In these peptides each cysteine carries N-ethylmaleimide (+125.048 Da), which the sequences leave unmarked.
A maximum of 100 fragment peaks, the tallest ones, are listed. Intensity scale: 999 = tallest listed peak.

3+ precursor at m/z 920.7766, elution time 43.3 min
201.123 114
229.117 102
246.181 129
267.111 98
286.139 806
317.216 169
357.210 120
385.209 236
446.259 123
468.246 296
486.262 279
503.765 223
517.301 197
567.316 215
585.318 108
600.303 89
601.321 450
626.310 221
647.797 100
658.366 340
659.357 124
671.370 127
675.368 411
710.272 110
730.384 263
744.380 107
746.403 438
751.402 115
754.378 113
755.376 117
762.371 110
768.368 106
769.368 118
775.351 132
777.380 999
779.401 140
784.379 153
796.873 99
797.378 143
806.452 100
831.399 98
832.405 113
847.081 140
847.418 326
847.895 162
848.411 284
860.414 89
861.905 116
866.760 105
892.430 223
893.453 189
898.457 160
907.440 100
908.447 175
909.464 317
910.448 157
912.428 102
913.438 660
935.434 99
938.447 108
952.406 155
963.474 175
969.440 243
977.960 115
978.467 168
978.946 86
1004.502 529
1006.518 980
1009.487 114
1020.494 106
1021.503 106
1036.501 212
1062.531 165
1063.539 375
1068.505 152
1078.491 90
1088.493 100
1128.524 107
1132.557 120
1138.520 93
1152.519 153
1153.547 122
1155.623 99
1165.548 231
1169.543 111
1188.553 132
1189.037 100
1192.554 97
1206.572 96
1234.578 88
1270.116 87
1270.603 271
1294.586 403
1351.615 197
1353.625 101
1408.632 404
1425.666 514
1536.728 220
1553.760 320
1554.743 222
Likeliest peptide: GVEVTVGHEQEEGGKW(diox)PYAGTAEAVK (fairly confident, 85%)
Theoretical neutral mass: 2759.3039 Da | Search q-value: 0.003 | Precursor neutral mass: 2759.308 Da | Order not shown by the fragments: G1-E3, G7-H8, G20-T21, V25-K26
Assigned peaks:
246.181 → y2
286.139 → b3
317.216 → y3
357.210 → a4
385.209 → b4
446.259 → y4
468.246 → b5-H2O
486.262 → b5
503.765 → y10 2+
517.301 → y5
567.316 → b6-H2O
585.318 → b6
601.321 → y6-NH3
647.797 → b12 2+
675.368 → y7
746.403 → y8
779.401 → b8
892.430 → y9-NH3
908.447 → b9
909.464 → y9
1006.518 → y10
1036.501 → b10
1088.493 → y20 2+
1165.548 → b11
1188.553 → y22 2+
1206.572 → y11-H2O
1294.586 → b12
1351.615 → b13
1408.632 → b14
1536.728 → b15

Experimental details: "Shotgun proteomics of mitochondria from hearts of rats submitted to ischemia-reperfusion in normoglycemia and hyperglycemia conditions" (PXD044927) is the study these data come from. Sample: Rattus norvegicus. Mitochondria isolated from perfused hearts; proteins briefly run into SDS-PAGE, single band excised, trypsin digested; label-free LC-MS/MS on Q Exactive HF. Recorded for this sample: material: cardiac mitochondria; treatment: ex vivo ischemia-reperfusion; medium: hyperglycemic Krebs-Henseleit buffer. Proteolytic enzyme: trypsin. The data come from Q Exactive HF.